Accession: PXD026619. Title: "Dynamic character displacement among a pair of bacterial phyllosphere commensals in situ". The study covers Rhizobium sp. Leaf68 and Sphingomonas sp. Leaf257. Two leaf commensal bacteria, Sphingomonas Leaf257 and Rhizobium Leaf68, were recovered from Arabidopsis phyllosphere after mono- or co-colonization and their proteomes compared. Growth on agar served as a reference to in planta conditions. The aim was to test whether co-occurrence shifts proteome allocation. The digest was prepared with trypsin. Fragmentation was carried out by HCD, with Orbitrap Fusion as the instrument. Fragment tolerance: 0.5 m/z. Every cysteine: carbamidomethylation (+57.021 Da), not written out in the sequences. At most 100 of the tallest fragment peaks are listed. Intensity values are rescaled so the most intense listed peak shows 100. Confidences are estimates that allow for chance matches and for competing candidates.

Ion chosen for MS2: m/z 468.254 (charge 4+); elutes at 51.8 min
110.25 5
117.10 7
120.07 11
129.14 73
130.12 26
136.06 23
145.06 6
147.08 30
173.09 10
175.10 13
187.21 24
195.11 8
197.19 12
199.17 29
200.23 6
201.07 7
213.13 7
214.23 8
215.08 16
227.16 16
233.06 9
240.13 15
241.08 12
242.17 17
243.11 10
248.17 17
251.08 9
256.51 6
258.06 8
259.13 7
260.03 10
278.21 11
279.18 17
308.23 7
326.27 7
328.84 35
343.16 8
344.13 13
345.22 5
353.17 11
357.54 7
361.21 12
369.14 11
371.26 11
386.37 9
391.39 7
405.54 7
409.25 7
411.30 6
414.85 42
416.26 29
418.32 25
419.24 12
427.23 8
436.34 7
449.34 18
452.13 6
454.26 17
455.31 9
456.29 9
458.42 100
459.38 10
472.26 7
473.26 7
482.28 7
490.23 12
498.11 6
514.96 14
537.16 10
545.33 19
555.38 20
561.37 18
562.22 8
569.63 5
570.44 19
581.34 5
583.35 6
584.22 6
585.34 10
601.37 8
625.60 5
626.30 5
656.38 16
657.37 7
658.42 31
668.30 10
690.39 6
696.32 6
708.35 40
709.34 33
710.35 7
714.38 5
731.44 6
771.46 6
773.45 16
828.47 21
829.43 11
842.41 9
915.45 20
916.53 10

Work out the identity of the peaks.
147.08 = y(1) +K, 248.17 = y(2) +T, 361.21 = y(3) +L, 418.32 = y(4) +G, 555.38 = y(5) +H, 278.21 = y(5)++, 656.38 = y(6) +T, 328.84 = y(6)++, 771.46 = y(7) +D, 828.47 = y(8) +G, 414.85 = y(8)++, 915.45 = y(9) +S, 458.42 = y(9)++, 514.96 = y(10)++ +L, 242.17 = b(2) +LK, 456.29 = b(4) +TL, 585.34 = b(5) +E, 714.38 = b(6) +E, 842.41 = b(7) +Q, 658.42 = b(12)++, 129.14 = y(1)-H2O, 326.27 = b(3)-NH3, 214.23 = a(2), 343.16 = b(3) or y(3)-H2O, 386.37 = y(7)++ or y(11)+++, 657.37 = y(6) isotope, 829.43 = y(8) isotope, 916.53 = y(9) isotope

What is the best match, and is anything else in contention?
LKTLEEQLSGDTHGLTK 99%